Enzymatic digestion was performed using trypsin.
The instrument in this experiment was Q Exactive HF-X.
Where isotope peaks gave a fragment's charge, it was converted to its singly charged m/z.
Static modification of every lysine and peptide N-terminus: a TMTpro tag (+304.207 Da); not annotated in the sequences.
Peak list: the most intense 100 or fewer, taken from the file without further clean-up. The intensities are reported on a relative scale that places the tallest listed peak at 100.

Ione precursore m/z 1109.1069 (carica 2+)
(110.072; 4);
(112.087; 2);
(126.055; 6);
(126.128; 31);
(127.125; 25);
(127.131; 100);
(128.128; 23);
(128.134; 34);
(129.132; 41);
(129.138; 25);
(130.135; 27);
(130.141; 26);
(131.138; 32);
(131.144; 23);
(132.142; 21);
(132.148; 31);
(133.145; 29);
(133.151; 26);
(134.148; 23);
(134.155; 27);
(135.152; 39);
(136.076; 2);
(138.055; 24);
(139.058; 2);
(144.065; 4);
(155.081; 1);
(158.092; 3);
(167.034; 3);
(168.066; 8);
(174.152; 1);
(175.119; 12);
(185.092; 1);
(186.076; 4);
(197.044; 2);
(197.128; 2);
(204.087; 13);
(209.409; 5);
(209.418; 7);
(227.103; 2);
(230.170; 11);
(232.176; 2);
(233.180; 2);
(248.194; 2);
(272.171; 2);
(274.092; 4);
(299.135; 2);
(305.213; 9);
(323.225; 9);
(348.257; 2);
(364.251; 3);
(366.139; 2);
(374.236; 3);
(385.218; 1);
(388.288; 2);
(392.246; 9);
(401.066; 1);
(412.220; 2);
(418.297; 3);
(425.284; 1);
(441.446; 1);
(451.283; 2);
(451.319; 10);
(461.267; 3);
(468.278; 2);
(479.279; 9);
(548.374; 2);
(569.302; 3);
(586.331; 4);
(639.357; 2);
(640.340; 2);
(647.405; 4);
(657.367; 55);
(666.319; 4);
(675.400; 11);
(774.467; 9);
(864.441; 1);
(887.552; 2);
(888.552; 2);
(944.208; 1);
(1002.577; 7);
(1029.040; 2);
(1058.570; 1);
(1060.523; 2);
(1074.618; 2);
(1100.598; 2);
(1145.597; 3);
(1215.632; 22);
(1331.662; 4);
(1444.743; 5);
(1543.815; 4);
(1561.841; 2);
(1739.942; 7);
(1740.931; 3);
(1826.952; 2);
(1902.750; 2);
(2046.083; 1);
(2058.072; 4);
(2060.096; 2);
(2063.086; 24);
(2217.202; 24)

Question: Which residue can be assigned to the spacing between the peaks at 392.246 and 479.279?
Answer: The residue matching the gap of 87.033 is serine (S), residue mass 87.032.

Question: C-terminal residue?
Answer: Arginine (R).

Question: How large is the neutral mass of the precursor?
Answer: First m/z − 1.00728, then × 2: 2216.199 Da.

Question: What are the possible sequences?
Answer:
* SSPVVIDASTAIDAPSNLR (prob. 99%)

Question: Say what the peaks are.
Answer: 112.087 (imm R-NH3) | 126.128 (tag reporter) | 127.125 (tag reporter) | 127.131 (tag reporter) | 128.128 (tag reporter) | 128.134 (tag reporter) | 129.132 (tag reporter) | 129.138 (tag reporter) | 130.135 (tag reporter) | 130.141 (tag reporter) | 131.138 (tag reporter) | 131.144 (tag reporter) | 132.142 (tag reporter) | 132.148 (tag reporter) | 133.145 (tag reporter) | 133.151 (tag reporter) | 134.148 (tag reporter) | 134.155 (tag reporter) | 135.152 (tag reporter) | 158.092 (y1-NH3) | 175.119 (y1) | 299.135 (int. PSN) | 305.213 (whole tag) | 364.251 (a1) | 385.218 (y3-NH3) | 392.246 (b1) | 412.220 (int. PSNL) | 451.283 (a2) | 461.267 (b2-H2O) | 479.279 (b2) | 569.302 (y5-NH3) | 586.331 (y5) | 639.357 (y6-H2O) | 640.340 (y6-NH3) | 647.405 (a4) | 657.367 (y6) | 675.400 (b4) | 774.467 (b5) | 887.552 (b6) | 888.552 (b6 isotope) | 1002.577 (b7) | 1100.598 (precursor-NH3++) | 1215.632 (y12) | 2217.202 (precursor)

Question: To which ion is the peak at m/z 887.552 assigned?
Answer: Identity of m/z 887.552: b6 - the first 6 residues (SSPVVI), charge 1+.

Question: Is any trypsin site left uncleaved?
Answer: The peptide contains none.

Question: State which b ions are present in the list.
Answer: b1, b2, b4, b5, b6 and b7.

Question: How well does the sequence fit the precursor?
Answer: Computed m/z 1109.1059, giving +0.9 ppm error.